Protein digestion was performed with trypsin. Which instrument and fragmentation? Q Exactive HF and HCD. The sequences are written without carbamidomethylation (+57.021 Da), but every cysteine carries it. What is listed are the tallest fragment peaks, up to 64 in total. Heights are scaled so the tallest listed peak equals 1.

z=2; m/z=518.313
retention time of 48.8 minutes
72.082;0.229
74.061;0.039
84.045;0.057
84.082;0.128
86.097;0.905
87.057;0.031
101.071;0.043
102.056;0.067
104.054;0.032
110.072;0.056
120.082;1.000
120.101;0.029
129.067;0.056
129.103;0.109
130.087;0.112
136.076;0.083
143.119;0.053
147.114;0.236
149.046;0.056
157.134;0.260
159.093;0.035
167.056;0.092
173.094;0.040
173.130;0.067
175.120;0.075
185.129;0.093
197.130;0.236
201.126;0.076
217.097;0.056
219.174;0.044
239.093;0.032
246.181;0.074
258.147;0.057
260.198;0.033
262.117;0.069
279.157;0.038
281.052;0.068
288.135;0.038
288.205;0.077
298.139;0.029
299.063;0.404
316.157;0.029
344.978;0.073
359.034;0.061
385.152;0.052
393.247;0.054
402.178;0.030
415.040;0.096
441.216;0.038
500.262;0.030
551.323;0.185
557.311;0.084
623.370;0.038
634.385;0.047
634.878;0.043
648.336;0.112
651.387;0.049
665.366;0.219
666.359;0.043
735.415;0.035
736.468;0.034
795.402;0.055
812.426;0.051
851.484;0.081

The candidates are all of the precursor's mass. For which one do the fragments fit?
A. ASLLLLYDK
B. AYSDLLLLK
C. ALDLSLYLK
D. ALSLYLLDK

Final answer: C, ALDLSLYLK. Number of matched b and y ions: 1 for A, 2 for B, 7 for C and 3 for D.

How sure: high
Explained peaks:
* 86.097 = Imm-L/I
* 157.134 = a2
* 147.114 = y1
* 84.082 = Imm-K-NH3
* 130.087 = y1-NH3
* 129.103 = y1-H2O
* 185.129 = b2
* 136.076 = Imm-Y
* 851.484 = y7
* 623.370 = y5
* 736.468 = y6
* 260.198 = y2
* 500.262 = b5